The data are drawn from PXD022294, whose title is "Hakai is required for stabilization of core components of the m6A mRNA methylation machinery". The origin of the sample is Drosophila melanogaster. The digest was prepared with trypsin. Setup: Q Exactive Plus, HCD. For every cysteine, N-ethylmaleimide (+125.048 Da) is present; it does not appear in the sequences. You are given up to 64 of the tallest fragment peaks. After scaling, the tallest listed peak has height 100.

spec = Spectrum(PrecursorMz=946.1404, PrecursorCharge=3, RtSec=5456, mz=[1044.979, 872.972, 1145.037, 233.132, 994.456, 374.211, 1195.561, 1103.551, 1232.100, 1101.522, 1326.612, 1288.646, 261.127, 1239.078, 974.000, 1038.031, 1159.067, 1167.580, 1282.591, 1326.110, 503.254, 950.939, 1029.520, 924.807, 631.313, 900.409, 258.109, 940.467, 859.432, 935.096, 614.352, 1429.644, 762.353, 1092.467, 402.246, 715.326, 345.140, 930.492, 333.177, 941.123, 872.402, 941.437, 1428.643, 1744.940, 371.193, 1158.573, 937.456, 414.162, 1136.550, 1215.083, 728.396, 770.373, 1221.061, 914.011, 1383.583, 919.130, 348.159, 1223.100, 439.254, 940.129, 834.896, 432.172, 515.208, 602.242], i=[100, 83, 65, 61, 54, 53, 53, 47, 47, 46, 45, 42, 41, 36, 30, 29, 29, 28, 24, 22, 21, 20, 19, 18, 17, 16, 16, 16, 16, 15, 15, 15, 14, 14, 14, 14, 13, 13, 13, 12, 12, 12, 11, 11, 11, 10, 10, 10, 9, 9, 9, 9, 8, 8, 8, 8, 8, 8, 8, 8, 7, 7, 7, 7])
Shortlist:
#1 M[Oxidation]ILEQMQSDPNAVKEHLQNPAIADK | 0.90
Calculated mass: 2835.3895 Da
Error: +3.5 ppm
Explained intensity: 53%
Backbone bonds with an ion: 11 of 24
Protein: Stress-induced-phosphoprotein 1 (Stip1, Q9VPN5)
Measured neutral mass: 2835.399 Da
Order not shown by the fragments: M1-I2, P10-Q18, P20-I22, A23-K25
Peak assignments:
872.972 y16++
233.132 a2+
374.211 b3+
1103.551 y20++
1232.100 y22++
1288.646 y23++
261.127 b2+
974.000 y18++
1038.031 y19++
1159.067 y21-NH3++
1167.580 y21++
503.254 b4+
1029.520 y19-NH3++
924.807 precursor-CH4SO+++
631.313 b5+
258.109 int EQ
940.467 precursor-NH3+++
859.432 y23+++
614.352 y6+
762.353 b6+
1092.467 b9+
930.492 y17++
333.177 y3+
872.402 b7-H2O+
1744.940 y16+
371.193 int LEQ
1158.573 y21-H2O++
414.162 int SDPN
728.396 y7+
1223.100 y22-H2O++
439.254 b4-CH4SO+
940.129 precursor-H2O+++